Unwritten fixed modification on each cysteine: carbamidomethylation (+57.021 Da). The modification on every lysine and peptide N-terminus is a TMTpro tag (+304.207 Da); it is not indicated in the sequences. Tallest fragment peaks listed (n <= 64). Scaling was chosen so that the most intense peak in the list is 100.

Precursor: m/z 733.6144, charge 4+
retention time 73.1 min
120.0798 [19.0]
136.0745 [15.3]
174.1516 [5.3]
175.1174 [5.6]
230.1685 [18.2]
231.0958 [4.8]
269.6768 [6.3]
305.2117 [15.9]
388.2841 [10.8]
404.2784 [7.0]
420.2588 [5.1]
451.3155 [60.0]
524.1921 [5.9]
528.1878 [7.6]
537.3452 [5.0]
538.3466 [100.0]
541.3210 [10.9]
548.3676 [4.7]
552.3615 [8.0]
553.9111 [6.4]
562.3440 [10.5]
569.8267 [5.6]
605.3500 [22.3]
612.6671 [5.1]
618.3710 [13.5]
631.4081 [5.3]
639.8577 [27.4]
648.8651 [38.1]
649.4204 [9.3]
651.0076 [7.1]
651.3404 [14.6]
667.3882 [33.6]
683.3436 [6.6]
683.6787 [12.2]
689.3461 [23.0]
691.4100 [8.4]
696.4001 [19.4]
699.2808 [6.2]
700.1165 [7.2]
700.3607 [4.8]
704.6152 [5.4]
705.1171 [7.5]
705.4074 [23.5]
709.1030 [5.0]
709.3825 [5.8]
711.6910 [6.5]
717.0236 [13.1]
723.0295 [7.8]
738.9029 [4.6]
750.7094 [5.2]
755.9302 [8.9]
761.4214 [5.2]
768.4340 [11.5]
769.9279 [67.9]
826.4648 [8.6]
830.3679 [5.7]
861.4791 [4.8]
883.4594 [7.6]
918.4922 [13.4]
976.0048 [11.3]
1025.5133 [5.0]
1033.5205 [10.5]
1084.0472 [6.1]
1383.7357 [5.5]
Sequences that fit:
- RQLHLEGASLELS[+79.9663]DDDTESK - low
- RQLHIEGASLELS[+79.9663]DDDTESK - low
I/L variants: identical fragment masses.
Identified fragments under the best match: 538.3466: y2 | 769.9279: b11²⁺ | 451.3155: y1 | 648.8651: b9²⁺ | 667.3882: y3 | 639.8577: b9-H2O²⁺ | 705.4074: b10²⁺ | 605.3500: b8²⁺ | 696.4001: b10-H2O²⁺ | 305.2117: intact tag | 918.4922: b14-H3PO4²⁺ | 768.4340: y4 | 976.0048: b15-H3PO4²⁺ | 541.3210: b6²⁺ | 1033.5205: b16-H3PO4²⁺ | 826.4648: b12²⁺ | 883.4594: y5 | 269.6768: y2²⁺ | 1084.0472: b17-H3PO4²⁺ | 569.8267: b7²⁺ | 761.4214: b11-NH3²⁺ | 420.2588: b4²⁺ | 231.0958: int TE

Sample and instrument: Species listed for the study: Homo sapiens and Bos taurus. The sample: strain: Expi293; material: cell line tryptic peptides; treatment: pooled quench conditions; extract: phosphopeptide enriched (Zr IMAC); pooled channels: Tris, hydroxylamine, methylamine quench. Proteolysis: trypsin. The spectra come from Orbitrap Ascend, and fragmentation was by HCD.